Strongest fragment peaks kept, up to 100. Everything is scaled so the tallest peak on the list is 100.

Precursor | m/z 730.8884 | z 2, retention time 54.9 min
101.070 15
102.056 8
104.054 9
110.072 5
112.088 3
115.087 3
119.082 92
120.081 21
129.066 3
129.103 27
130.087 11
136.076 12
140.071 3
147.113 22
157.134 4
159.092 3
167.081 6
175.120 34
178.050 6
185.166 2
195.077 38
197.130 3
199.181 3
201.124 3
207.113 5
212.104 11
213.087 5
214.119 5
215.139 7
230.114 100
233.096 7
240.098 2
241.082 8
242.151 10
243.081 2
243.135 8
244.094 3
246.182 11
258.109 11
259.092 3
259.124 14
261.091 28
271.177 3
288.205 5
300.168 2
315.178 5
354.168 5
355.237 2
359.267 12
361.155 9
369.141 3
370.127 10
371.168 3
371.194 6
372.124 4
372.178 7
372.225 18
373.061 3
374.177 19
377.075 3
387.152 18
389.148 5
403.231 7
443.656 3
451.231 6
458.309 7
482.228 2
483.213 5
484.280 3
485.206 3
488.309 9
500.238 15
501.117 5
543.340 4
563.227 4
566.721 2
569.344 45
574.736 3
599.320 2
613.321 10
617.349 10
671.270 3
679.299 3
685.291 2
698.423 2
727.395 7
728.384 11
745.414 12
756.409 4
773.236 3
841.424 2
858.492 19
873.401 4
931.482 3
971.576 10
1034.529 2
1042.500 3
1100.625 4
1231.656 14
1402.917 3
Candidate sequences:
1. TQMELIQEELVK, confident, 99%
Modified residues: none
Error: +2.1 ppm
Bond coverage: 10 of 11
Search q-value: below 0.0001
From protein: PPM-type phosphatase domain-containing protein (HMPREF9195_01936, A0AA87TEH6)
Fragment matches: 101.070 is immonium Q | 102.056 is immonium E | 104.054 is immonium M | 129.103 is y1-H2O | 130.087 is y1-NH3 | 147.113 is y1 | 212.104 is b2-H2O | 213.087 is b2-NH3 | 230.114 is b2 | 246.182 is y2 | 354.168 is EEL-H2O internal | 355.237 is LIQ internal | 359.267 is y3 | 361.155 is b3 | 369.141 is QEE-H2O internal | 371.194 is IQE internal | 372.178 is EEL internal | 374.177 is MEL internal | 387.152 is QEE internal | 389.148 is QME internal | 484.280 is ELIQ internal | 488.309 is y4 | 500.238 is IQEE internal | 617.349 is y5 | 727.395 is y6-H2O | 728.384 is y6-NH3 | 745.414 is y6 | 858.492 is y7 | 971.576 is y8 | 1100.625 is y9 | 1231.656 is y10

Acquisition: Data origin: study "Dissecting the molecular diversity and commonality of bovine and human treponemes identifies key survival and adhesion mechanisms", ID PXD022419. Sample conditions: material: cell pellet. Digestion of the proteins employed trypsin. The instrument in this experiment was Q Exactive.